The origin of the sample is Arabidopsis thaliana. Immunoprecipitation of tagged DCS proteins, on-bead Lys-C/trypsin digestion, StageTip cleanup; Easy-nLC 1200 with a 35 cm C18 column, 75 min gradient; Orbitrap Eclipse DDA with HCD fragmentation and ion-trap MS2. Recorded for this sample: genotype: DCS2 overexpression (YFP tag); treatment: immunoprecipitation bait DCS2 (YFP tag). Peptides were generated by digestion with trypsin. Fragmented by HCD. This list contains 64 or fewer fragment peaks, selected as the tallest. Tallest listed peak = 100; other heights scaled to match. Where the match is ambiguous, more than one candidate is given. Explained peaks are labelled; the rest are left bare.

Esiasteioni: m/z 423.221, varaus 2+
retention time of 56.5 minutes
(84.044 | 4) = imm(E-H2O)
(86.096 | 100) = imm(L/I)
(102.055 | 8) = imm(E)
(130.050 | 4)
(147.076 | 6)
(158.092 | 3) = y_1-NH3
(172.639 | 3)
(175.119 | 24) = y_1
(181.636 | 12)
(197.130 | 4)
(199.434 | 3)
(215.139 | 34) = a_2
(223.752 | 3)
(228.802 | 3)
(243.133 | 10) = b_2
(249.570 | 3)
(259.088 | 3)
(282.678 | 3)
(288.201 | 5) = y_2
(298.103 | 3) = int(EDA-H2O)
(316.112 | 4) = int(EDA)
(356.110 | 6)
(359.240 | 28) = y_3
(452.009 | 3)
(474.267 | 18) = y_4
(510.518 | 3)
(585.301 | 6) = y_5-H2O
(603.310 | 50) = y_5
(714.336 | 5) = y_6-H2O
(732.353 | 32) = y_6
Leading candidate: LEEDAIR (prob. 99%)
Molecular formula: C35H60N10O14
Monoisotopic mass: 844.4290 Da
Intensity explained: 85%
Termini: one end was not made by the enzyme
Stretches of unproven order: none